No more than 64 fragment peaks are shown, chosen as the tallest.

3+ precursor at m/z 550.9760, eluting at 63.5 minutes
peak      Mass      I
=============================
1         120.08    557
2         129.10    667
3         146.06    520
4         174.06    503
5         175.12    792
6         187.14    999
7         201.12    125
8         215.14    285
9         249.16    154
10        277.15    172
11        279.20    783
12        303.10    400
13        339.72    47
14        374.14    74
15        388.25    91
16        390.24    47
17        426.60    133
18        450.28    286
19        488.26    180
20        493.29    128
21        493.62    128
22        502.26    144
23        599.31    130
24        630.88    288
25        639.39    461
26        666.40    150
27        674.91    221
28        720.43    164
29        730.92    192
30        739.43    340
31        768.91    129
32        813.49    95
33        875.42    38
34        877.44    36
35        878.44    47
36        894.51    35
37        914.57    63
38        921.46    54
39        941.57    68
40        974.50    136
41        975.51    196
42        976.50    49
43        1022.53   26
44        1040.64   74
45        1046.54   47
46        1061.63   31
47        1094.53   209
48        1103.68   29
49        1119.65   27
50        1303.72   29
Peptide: [Acetyl]-MEAPLRPAADILRR
Probability correct: 0.90
Other contenders: none found
Mods: acetylation on the N-terminus
Precursor mass error: +1.6 ppm
Share of listed intensity explained: 53%
Cleavages seen: 5 of 13
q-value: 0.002
From protein: Mitogen-activated protein kinase kinase kinase kinase 5 (Map4k5, Q8BPM2)
Protein's organism: Mus musculus
Precursor neutral mass: 1649.906 Da
Stretches of unproven order: P4-D10, I11-R13
Ion assignments: a1 = 146.06; b1 = 174.06; y1 = 175.12; y4^2 = 279.20; b2 = 303.10; b3 = 374.14; y11^3 = 426.60; y12^3 = 450.28; y13^3 = 493.29; y13^3 M+1 = 493.62; y11-NH3^2 = 630.88; y11^2 = 639.39; y12-NH3^2 = 666.40; y12^2 = 674.91; y13-NH3^2 = 730.92; y13^2 = 739.43; y8-NH3 = 894.51; b10 = 1094.53

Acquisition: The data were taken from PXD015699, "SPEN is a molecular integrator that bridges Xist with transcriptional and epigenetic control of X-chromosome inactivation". Sample: Mus musculus. Sample details: material: nuclear extract; extract: GFP-trap immunoprecipitate. Digestion enzyme: trypsin. Data were collected with HCD fragmentation on Q Exactive HF-X.